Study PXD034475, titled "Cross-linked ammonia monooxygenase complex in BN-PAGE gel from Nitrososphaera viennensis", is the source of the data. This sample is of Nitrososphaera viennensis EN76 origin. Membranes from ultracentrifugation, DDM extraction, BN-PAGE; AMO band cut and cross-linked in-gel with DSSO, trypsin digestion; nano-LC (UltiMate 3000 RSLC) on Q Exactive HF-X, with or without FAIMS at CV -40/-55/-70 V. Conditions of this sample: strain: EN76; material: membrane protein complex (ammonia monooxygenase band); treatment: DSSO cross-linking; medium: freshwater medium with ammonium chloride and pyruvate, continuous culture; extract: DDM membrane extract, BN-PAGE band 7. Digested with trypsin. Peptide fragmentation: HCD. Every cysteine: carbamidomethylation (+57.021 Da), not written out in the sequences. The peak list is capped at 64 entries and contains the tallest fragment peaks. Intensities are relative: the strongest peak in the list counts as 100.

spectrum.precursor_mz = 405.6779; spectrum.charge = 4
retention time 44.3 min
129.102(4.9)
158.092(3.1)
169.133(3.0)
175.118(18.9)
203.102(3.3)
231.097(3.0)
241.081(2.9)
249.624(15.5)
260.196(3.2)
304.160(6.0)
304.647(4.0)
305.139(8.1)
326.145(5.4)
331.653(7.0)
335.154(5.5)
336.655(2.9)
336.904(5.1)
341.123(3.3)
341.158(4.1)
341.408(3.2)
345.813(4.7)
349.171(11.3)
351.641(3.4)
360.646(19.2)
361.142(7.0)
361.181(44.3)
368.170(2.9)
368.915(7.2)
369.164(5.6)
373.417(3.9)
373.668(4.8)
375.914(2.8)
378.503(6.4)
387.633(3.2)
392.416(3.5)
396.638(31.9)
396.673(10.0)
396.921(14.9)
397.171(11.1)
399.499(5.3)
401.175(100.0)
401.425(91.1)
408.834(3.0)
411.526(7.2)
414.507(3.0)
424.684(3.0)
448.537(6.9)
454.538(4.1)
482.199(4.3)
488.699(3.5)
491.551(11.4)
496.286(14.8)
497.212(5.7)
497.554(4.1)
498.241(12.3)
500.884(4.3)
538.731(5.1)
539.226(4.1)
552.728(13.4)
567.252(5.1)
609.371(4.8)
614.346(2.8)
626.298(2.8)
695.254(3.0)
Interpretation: EEEVGLDLAQHGER + a calcium ion in place of two protons (+37.947 Da) (site open)
Confidence: fairly confident
Could also be: n/a
Species: Nitrososphaera viennensis
Observed mass: 1618.682 Da
Identified fragments: 158.092 -> y1-NH3, 175.118 -> y1, 231.097 -> a2, 241.081 -> b2-H2O, 249.624 -> y4^2, 304.160 -> y2, 304.647 -> y5-H2O^2, 305.139 -> y5-NH3^2, 341.158 -> y12^4, 341.408 -> y12^4 13C, 349.171 -> y6^2, 361.181 -> y3, 373.417 -> y13^4, 373.668 -> y13^4 13C, 378.503 -> y10^3, 401.175 -> prec-H2O^4, 401.425 -> prec-NH3^4, 411.526 -> y11^3, 454.538 -> y12^3, 482.199 -> y8^2, 497.554 -> y13^3, 498.241 -> y4, 567.252 -> y10^2, 626.298 -> y5